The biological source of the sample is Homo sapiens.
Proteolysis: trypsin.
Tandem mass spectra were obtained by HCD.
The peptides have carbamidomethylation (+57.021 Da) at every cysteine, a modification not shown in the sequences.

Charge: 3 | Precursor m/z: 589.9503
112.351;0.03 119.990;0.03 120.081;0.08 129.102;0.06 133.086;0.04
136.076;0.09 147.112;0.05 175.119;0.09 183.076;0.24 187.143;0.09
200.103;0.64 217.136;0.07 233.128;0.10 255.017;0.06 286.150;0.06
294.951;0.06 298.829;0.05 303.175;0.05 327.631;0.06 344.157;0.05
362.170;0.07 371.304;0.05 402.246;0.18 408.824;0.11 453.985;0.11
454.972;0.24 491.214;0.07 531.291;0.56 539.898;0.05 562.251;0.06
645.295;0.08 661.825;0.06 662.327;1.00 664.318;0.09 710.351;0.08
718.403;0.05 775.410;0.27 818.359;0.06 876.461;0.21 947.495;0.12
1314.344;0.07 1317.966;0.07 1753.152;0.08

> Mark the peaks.
136.08: imm(Y)
175.12: y1
183.08: b2-NH3
200.10: b2
286.15: y2-NH3
303.18: y2
344.16: internal PYT-H2O
362.17: internal PYT
402.25: y3
491.21: internal PYTE
531.29: y4
562.25: internal PYTEA
645.30: y5-NH3
661.83: y11-H2O^2+
662.33: y5
710.35: y12-H2O^2+
775.41: y6
876.46: y7
947.50: y8

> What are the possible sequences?
  AQMPYTEATIMEVQR, probability 99%

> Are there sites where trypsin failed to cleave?
Missed cleavages: none.

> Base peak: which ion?
The ion at m/z 662.327 is y5, corresponding to the last 5 residues (MEVQR), charge 1+.